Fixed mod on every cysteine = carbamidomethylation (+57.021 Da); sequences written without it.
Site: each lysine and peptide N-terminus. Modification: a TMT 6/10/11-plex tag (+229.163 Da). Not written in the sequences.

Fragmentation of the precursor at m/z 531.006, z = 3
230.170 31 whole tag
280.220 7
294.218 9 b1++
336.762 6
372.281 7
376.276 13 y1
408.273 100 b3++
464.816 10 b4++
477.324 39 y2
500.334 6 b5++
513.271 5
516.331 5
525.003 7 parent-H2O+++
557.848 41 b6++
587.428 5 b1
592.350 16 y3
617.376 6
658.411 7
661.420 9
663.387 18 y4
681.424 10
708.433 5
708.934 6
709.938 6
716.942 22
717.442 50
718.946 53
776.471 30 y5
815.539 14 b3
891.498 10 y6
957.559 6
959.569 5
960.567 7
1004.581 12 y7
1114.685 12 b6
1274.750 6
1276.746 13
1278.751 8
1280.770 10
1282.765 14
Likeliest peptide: KLDLADTK (99%)
Modified residues: only the fixed ones; Elemental formula: C63[13C]12H130N13[15N]3O20; Calculated mass: 1589.9961 Da; Intensity explained: 58%; Bonds covered: 7 of 7; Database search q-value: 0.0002

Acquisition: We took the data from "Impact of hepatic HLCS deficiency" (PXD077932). Taxon: Mus musculus. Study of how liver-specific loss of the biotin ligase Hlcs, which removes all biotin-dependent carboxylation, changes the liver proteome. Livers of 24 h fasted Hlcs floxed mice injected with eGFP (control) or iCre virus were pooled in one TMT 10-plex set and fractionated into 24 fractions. Recorded for this sample: run type: fraction series; material: liver; genotype: Hlcs floxed; time: 24 h fasted; tmt mix: eGFP-injected control and iCre-injected Hlcs liver knockout; fraction: 10. Digest: trypsin. The fragmentation method was HCD, and the measurements were made on Orbitrap Fusion Lumos.